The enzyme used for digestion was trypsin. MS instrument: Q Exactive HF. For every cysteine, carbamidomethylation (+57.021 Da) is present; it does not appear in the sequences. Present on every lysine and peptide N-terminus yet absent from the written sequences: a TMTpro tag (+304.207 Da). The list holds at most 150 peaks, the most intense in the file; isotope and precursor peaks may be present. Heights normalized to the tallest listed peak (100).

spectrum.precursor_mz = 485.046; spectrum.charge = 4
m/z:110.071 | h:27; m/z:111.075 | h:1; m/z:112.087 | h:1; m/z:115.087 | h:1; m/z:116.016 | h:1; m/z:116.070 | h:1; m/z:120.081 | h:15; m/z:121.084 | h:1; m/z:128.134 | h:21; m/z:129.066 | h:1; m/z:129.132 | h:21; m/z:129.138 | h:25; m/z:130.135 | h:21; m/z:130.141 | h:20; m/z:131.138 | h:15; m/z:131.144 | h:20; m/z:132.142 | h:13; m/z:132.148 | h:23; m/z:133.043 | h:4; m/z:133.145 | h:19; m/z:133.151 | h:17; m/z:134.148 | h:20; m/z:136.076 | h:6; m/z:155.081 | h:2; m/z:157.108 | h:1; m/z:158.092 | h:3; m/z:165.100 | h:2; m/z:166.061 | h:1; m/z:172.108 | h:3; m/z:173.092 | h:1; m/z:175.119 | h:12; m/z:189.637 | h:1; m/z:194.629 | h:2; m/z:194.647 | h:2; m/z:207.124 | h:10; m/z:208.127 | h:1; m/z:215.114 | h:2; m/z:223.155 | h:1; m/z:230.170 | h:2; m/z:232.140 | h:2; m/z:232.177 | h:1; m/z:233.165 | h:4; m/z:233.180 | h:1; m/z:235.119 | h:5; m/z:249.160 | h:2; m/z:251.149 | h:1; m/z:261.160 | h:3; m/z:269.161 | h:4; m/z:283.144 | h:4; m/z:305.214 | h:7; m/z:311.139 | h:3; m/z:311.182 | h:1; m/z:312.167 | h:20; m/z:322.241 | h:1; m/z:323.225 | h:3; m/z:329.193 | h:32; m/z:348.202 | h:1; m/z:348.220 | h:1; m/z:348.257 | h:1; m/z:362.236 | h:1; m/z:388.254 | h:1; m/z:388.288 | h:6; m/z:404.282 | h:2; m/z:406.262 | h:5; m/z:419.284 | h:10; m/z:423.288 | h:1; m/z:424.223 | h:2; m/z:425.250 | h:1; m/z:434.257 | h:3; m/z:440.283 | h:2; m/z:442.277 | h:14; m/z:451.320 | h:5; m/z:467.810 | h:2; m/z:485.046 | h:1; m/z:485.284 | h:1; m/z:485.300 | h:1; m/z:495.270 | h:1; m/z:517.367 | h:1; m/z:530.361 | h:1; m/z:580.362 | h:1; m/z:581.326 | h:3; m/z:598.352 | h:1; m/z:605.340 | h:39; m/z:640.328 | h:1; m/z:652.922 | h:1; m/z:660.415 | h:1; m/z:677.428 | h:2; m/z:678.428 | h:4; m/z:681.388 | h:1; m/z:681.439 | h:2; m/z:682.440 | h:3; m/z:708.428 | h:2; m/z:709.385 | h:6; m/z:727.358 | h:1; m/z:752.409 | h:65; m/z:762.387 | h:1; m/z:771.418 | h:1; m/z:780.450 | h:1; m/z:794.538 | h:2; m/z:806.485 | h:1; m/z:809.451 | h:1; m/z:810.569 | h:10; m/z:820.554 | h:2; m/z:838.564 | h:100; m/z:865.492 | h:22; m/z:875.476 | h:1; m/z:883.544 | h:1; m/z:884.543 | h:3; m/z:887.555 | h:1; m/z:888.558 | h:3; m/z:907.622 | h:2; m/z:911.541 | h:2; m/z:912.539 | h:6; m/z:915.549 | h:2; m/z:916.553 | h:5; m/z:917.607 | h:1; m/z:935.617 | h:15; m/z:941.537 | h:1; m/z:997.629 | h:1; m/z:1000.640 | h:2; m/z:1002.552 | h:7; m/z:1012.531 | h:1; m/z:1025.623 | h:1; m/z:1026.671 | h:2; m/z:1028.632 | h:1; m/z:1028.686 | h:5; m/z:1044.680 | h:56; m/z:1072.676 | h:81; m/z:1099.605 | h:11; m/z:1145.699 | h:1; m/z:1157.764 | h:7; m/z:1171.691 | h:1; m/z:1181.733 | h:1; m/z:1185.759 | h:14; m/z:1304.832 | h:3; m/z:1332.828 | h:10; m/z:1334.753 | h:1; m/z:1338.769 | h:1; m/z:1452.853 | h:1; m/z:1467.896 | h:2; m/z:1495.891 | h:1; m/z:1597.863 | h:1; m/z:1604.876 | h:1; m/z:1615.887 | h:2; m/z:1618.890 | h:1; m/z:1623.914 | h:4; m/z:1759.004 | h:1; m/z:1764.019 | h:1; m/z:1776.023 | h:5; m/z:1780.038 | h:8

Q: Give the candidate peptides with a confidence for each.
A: TKPHLFYIPGR, probability 99%

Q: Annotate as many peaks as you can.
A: 838.56: b(2) | 1072.68: b(4) | 752.41: y(6) | 1044.68: a(4) | 605.34: y(5) | 329.19: y(3) | 110.07: H immonium | 129.14: reporter ion | 132.15: reporter ion | 865.49: y(7) | 129.13: reporter ion | 128.13: reporter ion | 130.14: reporter ion | 134.15: reporter ion | 130.14: reporter ion | 312.17: y(3)-NH3 | 131.14: reporter ion | 133.15: reporter ion | 133.15: reporter ion | 131.14: reporter ion | 120.08: F immonium | 935.62: b(3) | 1185.76: b(5) | 442.28: y(4) | 132.14: reporter ion | 175.12: y(1) | 1099.61: y(9) | 207.12: PH-CO internal | 1332.83: b(6) | 810.57: a(2) | 305.21: cleaved tag | 1157.76: a(5) | 1002.55: y(8) | 136.08: Y immonium | 235.12: PH internal | 406.26: b(1) | 233.17: LF-CO internal | 283.14: FY-CO internal | 1304.83: a(6) | 311.14: FY internal | 261.16: LF internal | 158.09: y(1)-NH3 | 1467.90: a(7) | 820.55: b(2)-H2O | 155.08: PG internal | 907.62: a(3) | 424.22: LFY internal | 215.11: y(2)-NH3 | 232.14: y(2) | 165.10: y(3)++ | 112.09: R-NH3 immonium | 425.25: y(4)-NH3 | 111.08: H immonium iso1 | 530.36: KP internal | 1495.89: b(7) | 251.15: HL internal | 121.08: F immonium iso1 | 311.18: y(3)-H2O | 485.30: prec++++ iso1 | 917.61: b(3)-H2O | 485.05: prec++++ | 208.13: PH-CO internal iso1 | 157.11: y(1)-H2O | 223.16: HL-CO internal | 348.20: PHL internal | 771.42: PHLFYI internal | 495.27: PHLF internal

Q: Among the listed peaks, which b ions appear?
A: b1, b2, b3, b4, b5, b6 and b7.

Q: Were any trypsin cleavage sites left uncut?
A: Count: 0.